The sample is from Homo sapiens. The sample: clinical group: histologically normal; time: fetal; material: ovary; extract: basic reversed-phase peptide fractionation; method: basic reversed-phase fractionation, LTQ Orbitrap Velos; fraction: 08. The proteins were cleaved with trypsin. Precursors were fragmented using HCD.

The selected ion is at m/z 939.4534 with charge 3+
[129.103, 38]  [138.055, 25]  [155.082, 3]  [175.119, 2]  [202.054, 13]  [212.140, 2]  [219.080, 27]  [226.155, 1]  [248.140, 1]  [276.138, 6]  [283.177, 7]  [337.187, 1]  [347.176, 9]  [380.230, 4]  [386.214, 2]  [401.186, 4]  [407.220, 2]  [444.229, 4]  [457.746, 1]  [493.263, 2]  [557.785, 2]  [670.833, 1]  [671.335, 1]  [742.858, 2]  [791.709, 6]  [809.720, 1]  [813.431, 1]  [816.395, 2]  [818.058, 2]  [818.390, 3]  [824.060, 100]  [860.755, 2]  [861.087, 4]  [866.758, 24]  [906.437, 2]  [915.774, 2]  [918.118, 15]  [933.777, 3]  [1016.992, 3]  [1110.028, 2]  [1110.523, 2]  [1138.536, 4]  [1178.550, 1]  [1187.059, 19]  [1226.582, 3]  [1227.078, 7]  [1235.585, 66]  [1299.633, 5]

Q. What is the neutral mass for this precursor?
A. Neutral mass = 3 × (m/z − 1.00728) = 2815.338 Da.

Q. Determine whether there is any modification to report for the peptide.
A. Yes. What should be reported: oxidation on M2.

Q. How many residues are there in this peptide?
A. 27 amino acid residues.

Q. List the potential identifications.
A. AM(ox)KPPGGESSNLFGSPEEATPSSRPNR, probability 99%

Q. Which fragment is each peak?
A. 155.08 [b2-CH4SO]; 175.12 [y1]; 219.08 [b2]; 283.18 [b3-CH4SO]; 347.18 [b3]; 380.23 [b4-CH4SO]; 386.21 [y3]; 407.22 [y7++]; 444.23 [b4]; 457.75 [y8++]; 493.26 [y9++]; 557.79 [y10++]; 670.83 [y12++]; 671.34 [y12++ isotope]; 742.86 [y14++]; 813.43 [y7]; 816.40 [y15++]; 824.06 [y24+++]; 866.76 [y25+++]; 915.77 [y26+++]; 918.12 [prec-CH4SO+++]; 933.78 [prec-NH3+++]; 1016.99 [y19++]; 1110.03 [y21++]; 1110.52 [y21++ isotope]; 1138.54 [y22++]; 1178.55 [y23-NH3++]; 1187.06 [y23++]; 1226.58 [y11-NH3]; 1227.08 [y24-NH3++]; 1235.59 [y24++]; 1299.63 [y25++]